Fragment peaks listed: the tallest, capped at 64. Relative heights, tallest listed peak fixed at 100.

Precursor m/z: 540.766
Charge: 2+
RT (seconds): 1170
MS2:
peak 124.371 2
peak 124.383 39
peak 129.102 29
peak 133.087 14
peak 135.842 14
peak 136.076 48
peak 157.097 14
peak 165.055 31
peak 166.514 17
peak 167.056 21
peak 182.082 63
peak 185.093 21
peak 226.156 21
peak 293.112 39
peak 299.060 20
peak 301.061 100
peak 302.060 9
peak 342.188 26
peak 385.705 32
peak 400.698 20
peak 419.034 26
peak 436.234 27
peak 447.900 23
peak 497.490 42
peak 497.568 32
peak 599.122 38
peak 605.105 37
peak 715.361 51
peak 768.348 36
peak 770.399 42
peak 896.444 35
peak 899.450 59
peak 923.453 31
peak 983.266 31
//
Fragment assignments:
136.076: immonium Y
157.097: a2
182.082: y1
185.093: b2
293.112: y2-H2O
385.705: b7^2
768.348: y6
770.399: b7
896.444: y7
899.450: b8
Best hit: SPKKDVDEY
Confidence: 99%
Elemental formula: C47H73N11O18
Bonds covered: 4 of 8
Species: Homo sapiens
Residues the ladder does not order: S1-P2, K4-D7

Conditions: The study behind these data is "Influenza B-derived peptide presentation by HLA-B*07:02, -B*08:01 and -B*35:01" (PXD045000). The sample was prepared from Homo sapiens. Sample conditions: strain: C1R.B*35:01; material: B-lymphoblastoid cells; genotype: transfected with HLA-B*35:01; treatment: uninfected; extract: HLA class I peptides immunopurified with W6/32 antibody; fraction: pool 4. These peptides were analyzed without prior protease digestion. The peptides were measured on Q Exactive.